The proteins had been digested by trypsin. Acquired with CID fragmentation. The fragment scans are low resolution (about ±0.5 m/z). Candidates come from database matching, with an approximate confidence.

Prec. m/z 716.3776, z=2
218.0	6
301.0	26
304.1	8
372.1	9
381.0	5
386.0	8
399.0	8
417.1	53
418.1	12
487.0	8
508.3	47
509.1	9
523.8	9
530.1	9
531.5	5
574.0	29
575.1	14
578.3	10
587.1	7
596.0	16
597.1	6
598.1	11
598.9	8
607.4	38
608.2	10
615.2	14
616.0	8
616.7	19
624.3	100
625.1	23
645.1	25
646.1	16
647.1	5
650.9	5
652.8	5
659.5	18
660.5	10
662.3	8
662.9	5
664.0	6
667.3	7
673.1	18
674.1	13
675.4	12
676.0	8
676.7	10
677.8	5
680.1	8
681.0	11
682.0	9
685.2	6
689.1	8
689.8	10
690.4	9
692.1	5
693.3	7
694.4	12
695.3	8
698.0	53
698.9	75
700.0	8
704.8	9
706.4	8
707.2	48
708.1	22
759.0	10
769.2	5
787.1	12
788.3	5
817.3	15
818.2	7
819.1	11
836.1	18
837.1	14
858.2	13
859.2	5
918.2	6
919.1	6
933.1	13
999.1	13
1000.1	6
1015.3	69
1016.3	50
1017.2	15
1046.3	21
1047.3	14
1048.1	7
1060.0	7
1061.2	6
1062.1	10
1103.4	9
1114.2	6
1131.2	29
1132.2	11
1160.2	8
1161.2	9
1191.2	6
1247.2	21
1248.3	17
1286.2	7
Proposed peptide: AISGGPIYVSDAPGK
Confidence: 0.98
Mods: none
Precursor mass error: +0.1 ppm
Precursor neutral mass: 1430.741 Da
Assignments: 301.0 [y3]; 372.1 [y4]; 386.0 [b5]; 487.0 [y5]; 574.0 [y6]; 575.1 [y6 isotope]; 596.0 [b7]; 597.1 [b7 isotope]; 624.3 [y13^2]; 673.1 [y7]; 707.2 [prec-H2O^2]; 759.0 [b8]; 819.1 [y8-NH3]; 836.1 [y8]; 858.2 [b9]; 859.2 [b9 isotope]; 1046.3 [y10]; 1047.3 [y10 isotope]; 1103.4 [y11]; 1131.2 [b12]; 1132.2 [b12 isotope]; 1247.2 [y13]; 1248.3 [y13 isotope]